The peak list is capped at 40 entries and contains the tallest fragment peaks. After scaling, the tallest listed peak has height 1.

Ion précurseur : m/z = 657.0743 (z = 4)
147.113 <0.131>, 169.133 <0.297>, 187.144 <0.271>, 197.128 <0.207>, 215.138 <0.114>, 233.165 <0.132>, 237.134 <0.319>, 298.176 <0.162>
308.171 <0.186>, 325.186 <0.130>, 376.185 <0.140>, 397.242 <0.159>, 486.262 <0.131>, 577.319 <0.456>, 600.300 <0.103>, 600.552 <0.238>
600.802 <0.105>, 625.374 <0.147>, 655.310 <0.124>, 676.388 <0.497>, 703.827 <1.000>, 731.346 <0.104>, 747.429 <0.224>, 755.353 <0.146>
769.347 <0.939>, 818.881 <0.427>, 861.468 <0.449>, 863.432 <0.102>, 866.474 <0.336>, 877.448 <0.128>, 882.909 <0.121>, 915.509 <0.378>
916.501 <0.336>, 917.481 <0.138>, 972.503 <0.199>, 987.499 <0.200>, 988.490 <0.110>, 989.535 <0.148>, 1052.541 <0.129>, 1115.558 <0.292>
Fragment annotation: 147.11 -> y1; 187.14 -> internal-TI-CO; 197.13 -> internal-TI-H2O; 215.14 -> internal-TI; 237.13 -> b2; 308.17 -> b3; 486.26 -> y9-H2O^2+; 577.32 -> y5; 676.39 -> y6; 703.83 -> b12^2+; 747.43 -> y7; 769.35 -> b13^2+; 818.88 -> b14^2+; 861.47 -> y8; 882.91 -> b15^2+; 972.50 -> y9-NH3
Proposed peptide: VHAIQC(+57.02)DVRDPDMVQNAVSETIK
Confidence in the match: highly likely, 90%
Also possible: none close
PTMs: carbamidomethylation on C6
Chemical formula: C109H181N33O38S2
Theoretical neutral mass: 2624.2687 Da
Explained intensity: 57%
Bonds covered: 10 of 22
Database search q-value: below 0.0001
Taxon: Bos taurus
Precursor neutral mass: 2624.268 Da
Residues whose order the peaks leave open: V1-H2, I4-D12, S19-I22

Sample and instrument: The sample originates from Bos taurus. The digest was prepared with trypsin. Recorded with HCD fragmentation (instrument: Q Exactive).